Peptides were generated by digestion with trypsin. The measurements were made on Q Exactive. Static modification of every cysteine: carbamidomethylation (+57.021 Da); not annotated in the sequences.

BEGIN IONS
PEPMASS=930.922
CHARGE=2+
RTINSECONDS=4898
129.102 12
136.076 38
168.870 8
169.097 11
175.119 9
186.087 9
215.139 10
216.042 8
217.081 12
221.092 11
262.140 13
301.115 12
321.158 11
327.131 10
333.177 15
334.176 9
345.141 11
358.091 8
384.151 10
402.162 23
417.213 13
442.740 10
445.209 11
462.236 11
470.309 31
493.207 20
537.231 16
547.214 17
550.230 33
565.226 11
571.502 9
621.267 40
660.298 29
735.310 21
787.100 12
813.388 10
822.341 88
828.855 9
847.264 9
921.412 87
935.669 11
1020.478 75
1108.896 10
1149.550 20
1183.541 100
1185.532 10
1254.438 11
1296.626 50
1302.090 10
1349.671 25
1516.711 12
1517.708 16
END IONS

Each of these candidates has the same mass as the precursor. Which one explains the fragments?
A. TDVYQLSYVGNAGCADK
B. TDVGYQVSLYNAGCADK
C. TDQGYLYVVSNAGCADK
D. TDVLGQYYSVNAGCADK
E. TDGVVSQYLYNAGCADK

TDQGYLYVVSNAGCADK, choice C.

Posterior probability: 99%
Peaks accounted for:
129.102 y1-H2O
136.076 Imm-Y
186.087 internal QG
217.081 b2
221.092 internal GY
262.140 y2
301.115 internal DQG
327.131 b3-H2O
333.177 y3
334.176 internal GYL
345.141 b3
384.151 b4-H2O
402.162 b4
462.236 internal QGYL
493.207 y4
537.231 a5
547.214 b5-H2O
550.230 y5
565.226 b5
621.267 y6
660.298 b6-H2O
735.310 y7
822.341 y8
921.412 y9
1020.478 y10
1183.541 y11
1296.626 y12
1516.711 y14
1517.708 y14 iso1